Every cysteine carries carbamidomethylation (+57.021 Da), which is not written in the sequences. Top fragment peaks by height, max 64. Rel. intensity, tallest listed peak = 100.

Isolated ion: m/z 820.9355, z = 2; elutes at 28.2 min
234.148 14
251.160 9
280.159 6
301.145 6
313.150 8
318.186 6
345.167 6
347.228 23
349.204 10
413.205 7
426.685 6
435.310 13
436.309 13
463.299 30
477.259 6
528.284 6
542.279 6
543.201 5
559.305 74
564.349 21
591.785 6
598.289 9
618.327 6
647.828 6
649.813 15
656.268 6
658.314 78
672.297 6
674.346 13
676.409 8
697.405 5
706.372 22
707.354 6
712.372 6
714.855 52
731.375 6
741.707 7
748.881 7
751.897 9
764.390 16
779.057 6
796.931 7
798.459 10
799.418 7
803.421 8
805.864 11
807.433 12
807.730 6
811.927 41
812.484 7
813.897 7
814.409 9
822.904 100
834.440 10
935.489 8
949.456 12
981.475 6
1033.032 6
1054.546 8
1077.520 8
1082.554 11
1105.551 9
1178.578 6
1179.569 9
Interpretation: IVLHTQDQFPDISK
Estimated confidence: 99%
Modified residues: none | Elemental formula: C74H117N19O23 | Intensity explained: 51% | Bonds covered: 11 of 13 | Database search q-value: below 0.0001
Fragment annotation: 234.15 [y(2)], 347.23 [y(3)], 463.30 [b(4)], 542.28 [y(5)-NH3], 559.31 [y(5)], 564.35 [b(5)], 647.83 [b(11)(2+)], 658.31 [y(11)(2+)], 706.37 [y(6)], 714.86 [y(12)(2+)], 764.39 [y(13)(2+)], 807.43 [b(7)], 811.93 [parent-H2O(2+)], 834.44 [y(7)], 935.49 [b(8)], 949.46 [y(8)], 1077.52 [y(9)], 1082.55 [b(9)], 1178.58 [y(10)]

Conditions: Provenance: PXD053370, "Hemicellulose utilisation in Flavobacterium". Biological source: Flavobacterium sp. F52. Sample conditions: strain: DSM2064 (UW101); material: whole cells; medium: minimal A medium with xyloglucan. Peptides were produced with trypsin as the protease. The instrument used was Orbitrap Fusion.